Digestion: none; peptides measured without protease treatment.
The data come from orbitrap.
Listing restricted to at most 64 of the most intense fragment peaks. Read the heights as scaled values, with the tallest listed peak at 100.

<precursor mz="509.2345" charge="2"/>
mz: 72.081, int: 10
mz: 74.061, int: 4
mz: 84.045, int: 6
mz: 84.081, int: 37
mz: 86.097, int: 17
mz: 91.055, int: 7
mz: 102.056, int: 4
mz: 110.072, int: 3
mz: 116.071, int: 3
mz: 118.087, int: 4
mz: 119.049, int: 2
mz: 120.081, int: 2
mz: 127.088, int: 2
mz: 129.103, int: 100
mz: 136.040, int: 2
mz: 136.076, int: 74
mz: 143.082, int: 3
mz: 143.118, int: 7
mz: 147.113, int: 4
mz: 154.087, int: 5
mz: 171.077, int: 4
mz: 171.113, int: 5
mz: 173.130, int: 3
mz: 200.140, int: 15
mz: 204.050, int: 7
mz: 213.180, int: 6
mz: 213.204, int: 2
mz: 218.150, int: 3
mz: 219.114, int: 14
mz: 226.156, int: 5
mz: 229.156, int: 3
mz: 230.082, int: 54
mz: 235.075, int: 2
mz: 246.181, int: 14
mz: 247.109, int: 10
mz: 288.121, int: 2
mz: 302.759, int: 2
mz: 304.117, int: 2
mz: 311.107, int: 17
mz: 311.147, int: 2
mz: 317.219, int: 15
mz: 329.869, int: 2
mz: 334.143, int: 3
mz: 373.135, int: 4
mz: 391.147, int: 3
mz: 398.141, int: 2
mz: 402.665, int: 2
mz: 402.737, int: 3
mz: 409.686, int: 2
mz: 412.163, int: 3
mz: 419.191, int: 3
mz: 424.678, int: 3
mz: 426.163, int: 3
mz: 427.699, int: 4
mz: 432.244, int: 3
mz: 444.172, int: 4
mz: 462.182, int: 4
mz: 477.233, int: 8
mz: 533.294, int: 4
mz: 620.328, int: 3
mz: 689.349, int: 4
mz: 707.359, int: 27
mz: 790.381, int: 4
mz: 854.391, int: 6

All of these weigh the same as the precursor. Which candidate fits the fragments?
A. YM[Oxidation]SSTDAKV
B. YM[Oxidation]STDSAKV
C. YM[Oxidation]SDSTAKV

Candidate A. Match counts for b and y ions: 11 for A, 9 for B and 9 for C.

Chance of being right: 0.99
Peak labels: [(72.081, "V immonium"), (74.061, "T immonium"), (84.081, "K-17 immonium"), (118.087, "y_1"), (136.076, "Y immonium"), (229.156, "y_2-17"), (246.181, "y_2"), (247.109, "b_2-64"), (288.121, "internal TDA"), (304.117, "internal STD"), (311.107, "b_2"), (317.219, "y_3"), (334.143, "b_3-64"), (391.147, "internal SSTD"), (398.141, "b_3"), (419.191, "y_8-17^2"), (427.699, "y_8^2"), (432.244, "y_4"), (477.233, "parent-64^2"), (533.294, "y_5"), (620.328, "y_6"), (689.349, "y_7-18"), (707.359, "y_7"), (854.391, "y_8")]